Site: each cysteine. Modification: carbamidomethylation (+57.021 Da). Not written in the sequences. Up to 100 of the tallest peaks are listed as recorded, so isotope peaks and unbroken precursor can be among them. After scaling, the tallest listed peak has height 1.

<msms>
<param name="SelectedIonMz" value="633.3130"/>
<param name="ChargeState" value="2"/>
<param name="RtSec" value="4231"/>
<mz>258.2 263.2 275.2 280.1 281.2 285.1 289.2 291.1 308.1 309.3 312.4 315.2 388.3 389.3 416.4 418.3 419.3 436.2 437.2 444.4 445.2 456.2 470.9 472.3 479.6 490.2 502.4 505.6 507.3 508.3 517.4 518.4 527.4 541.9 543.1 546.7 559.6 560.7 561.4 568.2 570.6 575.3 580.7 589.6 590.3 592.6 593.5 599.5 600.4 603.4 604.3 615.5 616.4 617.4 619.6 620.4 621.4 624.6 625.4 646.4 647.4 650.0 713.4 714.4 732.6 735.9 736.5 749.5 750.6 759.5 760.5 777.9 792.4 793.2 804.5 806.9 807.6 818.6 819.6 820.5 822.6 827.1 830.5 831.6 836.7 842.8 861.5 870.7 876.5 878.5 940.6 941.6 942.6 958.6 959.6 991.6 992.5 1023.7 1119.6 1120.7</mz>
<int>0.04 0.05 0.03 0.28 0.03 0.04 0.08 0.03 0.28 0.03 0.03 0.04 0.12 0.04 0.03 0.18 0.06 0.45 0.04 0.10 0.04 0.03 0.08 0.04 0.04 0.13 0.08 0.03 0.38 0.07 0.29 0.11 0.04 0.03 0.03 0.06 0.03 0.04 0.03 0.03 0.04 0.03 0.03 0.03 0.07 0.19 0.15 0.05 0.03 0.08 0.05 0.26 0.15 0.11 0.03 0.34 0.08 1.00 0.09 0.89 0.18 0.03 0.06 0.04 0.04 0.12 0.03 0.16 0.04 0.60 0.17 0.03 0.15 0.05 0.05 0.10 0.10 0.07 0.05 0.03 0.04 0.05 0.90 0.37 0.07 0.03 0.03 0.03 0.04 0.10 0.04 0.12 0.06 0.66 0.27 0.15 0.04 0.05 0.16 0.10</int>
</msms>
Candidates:
1. CFQAIEELQK [firm, 99%]
PTMs: only the fixed ones
Chemical formula: C55H88N14O18S
Theoretical neutral mass: 1264.6122 Da
Mass error: -0.6 ppm
Matched intensity: 71%
Backbone bonds with an ion: 8 of 9
From protein: Protein RocB (rocB, P39635)
Residues: 399-408
Protein's organism: Bacillus subtilis
Neutral mass: 1264.611 Da
Identified fragments:
ion	m/z
y2	275.2
y3	388.3
y4	517.4
y5	646.4
y6	759.5
y7	830.5
y8	958.6
b2	308.1
b3	436.2
b4	507.3
b5	620.4
b6	749.5
b7	878.5
b8	991.6
b9	1119.6
y2-NH3	258.2
y8-H2O	940.6
y8-NH3	941.6
b3-H2O	418.3
b4-NH3	490.2
b5-NH3	603.4
b7-NH3	861.5
a2	280.1
precursor-H2O(2+)	624.6
y3 isotope	389.3
b3 isotope	437.2
b4 isotope	508.3
y4 isotope	518.4
b5 isotope	621.4
y5 isotope	647.4
b6 isotope	750.6
y6 isotope	760.5
y7 isotope	831.6
y8-NH3 isotope	942.6
y8 isotope	959.6
b8 isotope	992.5
b9 isotope	1120.7

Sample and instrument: The sample originates from Bacillus subtilis subsp. subtilis str. 168. Sample details: strain: 168 trp+; material: cells; extract: trypsin digest; method: LTQ Orbitrap Elite, CID. Digestion was done with trypsin. Note that fragmentation was by CID. MS2 resolution: low (0.5 m/z tolerance).